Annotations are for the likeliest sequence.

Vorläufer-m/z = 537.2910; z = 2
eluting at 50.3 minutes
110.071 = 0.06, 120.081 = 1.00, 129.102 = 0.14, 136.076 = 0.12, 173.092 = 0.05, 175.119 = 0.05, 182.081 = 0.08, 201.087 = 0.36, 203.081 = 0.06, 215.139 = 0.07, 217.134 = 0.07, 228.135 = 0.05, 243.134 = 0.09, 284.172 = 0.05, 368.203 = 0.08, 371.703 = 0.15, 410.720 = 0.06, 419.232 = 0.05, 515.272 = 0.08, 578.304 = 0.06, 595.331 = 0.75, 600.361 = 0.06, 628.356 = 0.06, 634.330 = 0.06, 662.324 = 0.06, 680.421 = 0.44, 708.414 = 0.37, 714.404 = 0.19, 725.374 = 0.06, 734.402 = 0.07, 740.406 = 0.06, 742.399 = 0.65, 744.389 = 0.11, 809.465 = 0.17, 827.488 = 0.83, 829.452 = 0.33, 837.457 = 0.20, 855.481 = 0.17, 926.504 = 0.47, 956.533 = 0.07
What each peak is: 120.081 Imm-F | 201.087 y2-H2O | 215.139 internal-LE-CO | 217.134 a2 | 228.135 internal-LN | 243.134 internal-LE | 368.203 internal-PNR | 371.703 b6(2+) | 515.272 b4 | 595.331 internal-PNRLN | 600.361 a5 | 628.356 b5 | 708.414 internal-PNRLNL | 714.404 a6 | 725.374 b6-NH3 | 742.399 b6 | 827.488 a7 | 829.452 y7 | 855.481 b7 | 926.504 y8
Suggested sequence: FPNRLNLEA
Estimated confidence: 99%
Mods: none; Theoretical neutral mass: 1072.5665 Da; Error: +0.8 ppm; Share of listed intensity explained: 75%; Backbone bonds with an ion: 6 of 8; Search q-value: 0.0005; Precursor neutral mass: 1072.567 Da; Residues the ladder does not order: N3-R4, E8-A9

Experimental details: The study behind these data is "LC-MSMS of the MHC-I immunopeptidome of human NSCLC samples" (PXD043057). Organism of origin: Homo sapiens. The sample: material: lung tumor tissue; clinical group: non-small cell lung carcinoma; extract: MHC class I immunoprecipitation (W6/32), eluted peptides. No protease digestion was performed before the peptides were measured. Tandem mass spectra were obtained on orbitrap.